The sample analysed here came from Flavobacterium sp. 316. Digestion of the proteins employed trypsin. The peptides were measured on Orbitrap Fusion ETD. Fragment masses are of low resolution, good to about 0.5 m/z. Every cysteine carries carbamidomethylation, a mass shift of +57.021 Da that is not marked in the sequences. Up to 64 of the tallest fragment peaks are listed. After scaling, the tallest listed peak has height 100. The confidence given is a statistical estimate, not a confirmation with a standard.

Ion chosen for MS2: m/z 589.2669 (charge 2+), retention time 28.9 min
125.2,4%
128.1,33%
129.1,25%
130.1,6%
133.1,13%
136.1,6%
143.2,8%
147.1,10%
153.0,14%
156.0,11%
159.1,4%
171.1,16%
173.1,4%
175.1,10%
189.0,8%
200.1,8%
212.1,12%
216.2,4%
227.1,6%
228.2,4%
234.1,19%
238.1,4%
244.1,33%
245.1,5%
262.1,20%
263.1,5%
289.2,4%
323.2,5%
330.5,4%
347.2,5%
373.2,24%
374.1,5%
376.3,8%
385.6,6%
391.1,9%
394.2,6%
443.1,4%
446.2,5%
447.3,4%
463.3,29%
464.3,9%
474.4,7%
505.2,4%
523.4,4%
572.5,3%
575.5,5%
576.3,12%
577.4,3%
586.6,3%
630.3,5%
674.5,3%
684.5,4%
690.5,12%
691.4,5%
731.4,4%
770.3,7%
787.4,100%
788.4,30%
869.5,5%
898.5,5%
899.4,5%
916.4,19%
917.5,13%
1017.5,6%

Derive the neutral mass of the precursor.
1176.519 Da; that is (m/z − 1.00728) times 2.

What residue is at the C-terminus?
Lysine, symbol K.

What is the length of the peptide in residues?
A total of 11 residues.

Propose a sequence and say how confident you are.
QDFPGGWAGDK
Posterior probability: 99%

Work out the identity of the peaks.
y1 = 147.1, y2 = 262.1, y5 = 576.3, y7 = 690.5, y8 = 787.4, y8^2 = 394.2, b2 = 244.1, b3 = 391.1, b9 = 916.4, b2-NH3 = 227.1, b9-H2O = 898.5, a2 = 216.2, y4-NH3 or b3-H2O = 373.2, imm(W) = 159.1, y5 iso1 = 577.4, y7 iso1 = 691.4, b9 iso1 = 917.5

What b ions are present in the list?
b2, b3 and b9.

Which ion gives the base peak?
The ion observed at m/z 787.4 is y8. It represents the last 8 residues (PGGWAGDK), charge 1+.

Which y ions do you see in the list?
y1, y2, y5, y7 and y8.

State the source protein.
Glycosidase (SAMN02927916_0532, A0ABY0L7K2, Flavobacterium anhuiense), residues 495 to 505 (other genes whose proteins hold it: 2).